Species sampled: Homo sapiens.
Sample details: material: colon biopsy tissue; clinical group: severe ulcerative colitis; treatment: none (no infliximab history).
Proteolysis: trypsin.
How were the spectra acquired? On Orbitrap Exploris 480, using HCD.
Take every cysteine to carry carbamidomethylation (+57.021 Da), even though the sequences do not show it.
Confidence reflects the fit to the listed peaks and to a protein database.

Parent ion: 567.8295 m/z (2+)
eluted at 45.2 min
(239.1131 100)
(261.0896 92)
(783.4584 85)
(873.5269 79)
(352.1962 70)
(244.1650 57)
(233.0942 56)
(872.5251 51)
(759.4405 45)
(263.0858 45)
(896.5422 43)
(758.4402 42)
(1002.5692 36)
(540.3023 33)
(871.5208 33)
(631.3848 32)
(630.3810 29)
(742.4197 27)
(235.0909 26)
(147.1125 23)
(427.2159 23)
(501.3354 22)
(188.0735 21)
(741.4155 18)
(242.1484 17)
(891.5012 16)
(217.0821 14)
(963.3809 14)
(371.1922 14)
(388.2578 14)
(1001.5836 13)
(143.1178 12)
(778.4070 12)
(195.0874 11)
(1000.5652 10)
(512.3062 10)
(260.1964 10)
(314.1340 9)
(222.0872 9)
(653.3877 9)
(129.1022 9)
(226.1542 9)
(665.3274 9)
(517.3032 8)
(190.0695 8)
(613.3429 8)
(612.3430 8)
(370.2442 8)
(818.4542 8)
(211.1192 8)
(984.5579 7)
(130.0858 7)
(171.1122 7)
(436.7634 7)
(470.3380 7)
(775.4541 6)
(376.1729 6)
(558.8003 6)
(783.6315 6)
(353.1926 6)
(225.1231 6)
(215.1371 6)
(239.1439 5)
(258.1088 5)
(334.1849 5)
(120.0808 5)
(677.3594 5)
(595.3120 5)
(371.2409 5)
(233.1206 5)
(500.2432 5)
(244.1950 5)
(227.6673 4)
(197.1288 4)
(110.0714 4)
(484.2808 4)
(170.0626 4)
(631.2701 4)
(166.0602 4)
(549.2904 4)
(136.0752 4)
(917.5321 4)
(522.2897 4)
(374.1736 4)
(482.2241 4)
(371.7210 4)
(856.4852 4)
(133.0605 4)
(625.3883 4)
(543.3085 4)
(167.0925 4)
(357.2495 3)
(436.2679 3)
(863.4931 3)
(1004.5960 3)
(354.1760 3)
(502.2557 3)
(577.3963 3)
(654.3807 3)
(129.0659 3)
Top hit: THLPTDLLPK [0.99]
Mods: none
Chemical formula: C52H87N13O15
Calculated monoisotopic mass: 1133.6445 Da
Matched intensity: 33%
Observed mass: 1133.644 Da
Fragment annotation: b2 at 239.11, y7 at 783.46, b3 at 352.20, y2 at 244.17, y8 at 896.54, int. PTDLL at 540.30, y1 at 147.11, int. LPTD at 427.22, b7 at 778.41, int. PTD at 314.13, y1-H2O at 129.10, y2-H2O at 226.15, b6 at 665.33, y9 2+ at 517.30, a2 at 211.12, y1-NH3 at 130.09, b3-H2O at 334.18, immonium H at 110.07, y3 at 357.25
Further peaks fit a co-eluting peptide: MELQEIQLK (2+), giving y2 at 260.20, b2 at 261.09, b3 at 374.17, y4 at 501.34, y5 at 630.38, b5 at 631.27, y6 at 758.44, y7 at 871.52, y8 at 1000.57